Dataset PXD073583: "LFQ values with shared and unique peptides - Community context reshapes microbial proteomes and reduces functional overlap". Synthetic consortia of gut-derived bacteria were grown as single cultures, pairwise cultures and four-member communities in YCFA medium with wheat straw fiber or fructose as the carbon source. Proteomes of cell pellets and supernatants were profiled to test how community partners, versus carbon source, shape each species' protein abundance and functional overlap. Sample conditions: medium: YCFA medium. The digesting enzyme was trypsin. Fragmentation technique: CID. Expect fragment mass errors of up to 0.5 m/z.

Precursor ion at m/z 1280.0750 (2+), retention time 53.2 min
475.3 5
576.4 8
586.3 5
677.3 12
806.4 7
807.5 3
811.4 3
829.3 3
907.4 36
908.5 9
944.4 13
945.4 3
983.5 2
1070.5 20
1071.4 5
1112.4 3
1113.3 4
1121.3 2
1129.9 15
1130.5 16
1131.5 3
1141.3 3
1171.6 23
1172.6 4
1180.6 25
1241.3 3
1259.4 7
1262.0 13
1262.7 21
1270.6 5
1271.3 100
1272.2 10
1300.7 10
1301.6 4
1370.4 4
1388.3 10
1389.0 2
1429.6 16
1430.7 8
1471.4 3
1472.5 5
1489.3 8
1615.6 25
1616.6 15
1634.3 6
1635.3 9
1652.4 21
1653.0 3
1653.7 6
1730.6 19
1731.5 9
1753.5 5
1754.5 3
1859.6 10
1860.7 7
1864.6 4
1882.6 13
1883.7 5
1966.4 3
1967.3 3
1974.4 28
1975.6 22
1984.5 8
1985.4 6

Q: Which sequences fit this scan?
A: AQTWVNEDGEEETYTETTTIGGK
Chance of being right: 99%

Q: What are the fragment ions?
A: y5+ 475.3; y6+ 576.4; y7+ 677.3; y8+ 806.4; y8+ M+1 807.5; b7-H2O+ 811.4; b7+ 829.3; y9+ 907.4; y9+ M+1 908.5; b8+ 944.4; b8+ M+1 945.4; b9-H2O+ 983.5; y10+ 1070.5; y10+ M+1 1071.4; b10-H2O+ 1112.4; b10-NH3+ 1113.3; y20++ 1129.9; b10+ 1130.5; b10+ M+1 1131.5; y11+ 1171.6; y11+ M+1 1172.6; y21++ 1180.6; b11-H2O+ 1241.3; b11+ 1259.4; parent-H2O++ 1271.3; y12+ 1300.7; y12+ M+1 1301.6; b12-H2O+ 1370.4; b12+ 1388.3; y13+ 1429.6; y13+ M+1 1430.7; b13-H2O+ 1471.4; b13-NH3+ 1472.5; b13+ 1489.3; y15+ 1615.6; y15+ M+1 1616.6; b14+ 1652.4; y16+ 1730.6; y16+ M+1 1731.5; b15+ 1753.5; b15+ M+1 1754.5; y17+ 1859.6; y17+ M+1 1860.7; b16-H2O+ 1864.6; b16+ 1882.6; b16+ M+1 1883.7